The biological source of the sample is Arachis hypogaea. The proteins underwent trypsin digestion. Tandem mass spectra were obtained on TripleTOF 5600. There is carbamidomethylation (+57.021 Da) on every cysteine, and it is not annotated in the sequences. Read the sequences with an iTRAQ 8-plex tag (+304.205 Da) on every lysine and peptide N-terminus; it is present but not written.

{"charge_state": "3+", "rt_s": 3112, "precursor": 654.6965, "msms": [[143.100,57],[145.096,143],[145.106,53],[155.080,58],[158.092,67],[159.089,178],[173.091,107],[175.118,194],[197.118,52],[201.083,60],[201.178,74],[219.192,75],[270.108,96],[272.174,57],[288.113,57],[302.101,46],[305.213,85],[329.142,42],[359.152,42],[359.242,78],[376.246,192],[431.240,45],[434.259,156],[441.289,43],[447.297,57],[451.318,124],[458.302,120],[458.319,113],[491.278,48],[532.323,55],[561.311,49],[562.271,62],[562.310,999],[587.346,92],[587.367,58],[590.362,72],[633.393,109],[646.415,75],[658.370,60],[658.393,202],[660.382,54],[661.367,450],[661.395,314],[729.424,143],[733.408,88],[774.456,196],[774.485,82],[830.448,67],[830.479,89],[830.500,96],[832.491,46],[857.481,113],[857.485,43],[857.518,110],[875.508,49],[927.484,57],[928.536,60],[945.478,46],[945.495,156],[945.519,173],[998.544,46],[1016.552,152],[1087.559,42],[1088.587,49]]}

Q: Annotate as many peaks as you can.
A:
- y1 +R, 175.118
- y3 +AL, 359.242
- y4 +V, 458.302
- y5 +E, 587.346
- y6 +A, 658.393
- y7 +A, 729.424
- y8 +T, 830.479
- y9 +N[+0.9840], 945.495
- y10 +A, 1016.552
- y11 +A, 1087.559
- b1 +A, 376.246
- b3 +AD, 562.310
- b4 +V, 661.395
- b5 +I, 774.456
- b6 +T, 875.508
- y1-NH3, 158.092
- y4-NH3, 441.289
- y9-H2O, 927.484
- y10-H2O, 998.544
- b6-H2O, 857.518
- b7-H2O, 928.536
- int. TA-CO, 145.096
- int. TA-H2O, 155.080
- int. TA, 173.091
- int. TAAN[+0.9840], 359.152
- cleaved tag, 305.213

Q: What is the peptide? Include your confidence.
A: AADVITAAN[+0.9840]TAAEVALR
Assignment confidence: firm, 98%

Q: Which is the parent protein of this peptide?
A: ERBB-3 BINDING PROTEIN 1 (Ahy_B04g071034, A0A444ZJQ9), residues 137 to 153 (not unique: other genes encoding it, 1).

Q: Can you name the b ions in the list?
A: b1, b3, b4, b5 and b6.